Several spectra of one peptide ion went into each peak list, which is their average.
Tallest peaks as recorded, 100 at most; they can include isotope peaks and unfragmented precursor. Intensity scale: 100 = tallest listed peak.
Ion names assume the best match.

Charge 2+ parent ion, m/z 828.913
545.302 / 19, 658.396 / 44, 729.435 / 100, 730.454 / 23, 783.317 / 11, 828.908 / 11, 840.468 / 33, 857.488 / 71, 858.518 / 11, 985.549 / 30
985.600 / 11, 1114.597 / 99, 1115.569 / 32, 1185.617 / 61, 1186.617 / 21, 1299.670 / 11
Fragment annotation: y5 545.302 | y6 658.396 | y7 729.435 | y8 857.488 | y9 985.549 | y10 1114.597 | y11 1185.617 | y12 1299.670 | y8-NH3 840.468 | b7-NH3 783.317 | prec(2+) 828.908 | y11 13C 1186.617
Potential peptides: {"EDLNAEQQAIEAVAR": "99%"}
Calculated mass: 1655.8115 Da | Intensity explained: 87%

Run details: Species sampled: Zea mays. Acquired with CID fragmentation.